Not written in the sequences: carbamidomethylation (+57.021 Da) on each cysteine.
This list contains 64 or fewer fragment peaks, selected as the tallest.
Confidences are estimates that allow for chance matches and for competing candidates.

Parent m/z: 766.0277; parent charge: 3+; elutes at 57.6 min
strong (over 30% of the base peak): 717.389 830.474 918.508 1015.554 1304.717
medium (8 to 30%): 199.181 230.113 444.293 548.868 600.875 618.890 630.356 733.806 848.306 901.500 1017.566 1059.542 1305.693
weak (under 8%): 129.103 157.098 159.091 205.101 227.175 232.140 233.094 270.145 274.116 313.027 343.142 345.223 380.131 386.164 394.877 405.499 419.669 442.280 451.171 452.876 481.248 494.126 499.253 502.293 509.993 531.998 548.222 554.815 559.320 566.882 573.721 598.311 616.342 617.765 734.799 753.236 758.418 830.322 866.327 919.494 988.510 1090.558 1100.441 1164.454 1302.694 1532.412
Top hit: (+42.01)-MM(+15.99)ACGGSIQTSVNALSADVLGR, about even, 55%; alternatively (+42.01)-M(+15.99)MACGGSIQTSVNALSADVLGR, about even, 40%
From protein: T-complex protein 1 subunit eta (CCT7, Q99832)
Organism: Homo sapiens
Measured neutral mass: 2295.061 Da
Matched peaks under the best match: y2+ 232.140, y3+ 345.223, y4+ 444.293, y5+ 559.320, y6+ 630.356, y7+ 717.389, b7+ 753.236, y8+ 830.474, b8-H2O+ 848.306, b8+ 866.327, y10+ 1015.554, b11-H2O+ 1164.454, y13+ 1302.694

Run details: The sample was sourced from Homo sapiens. How were the ions fragmented? By HCD.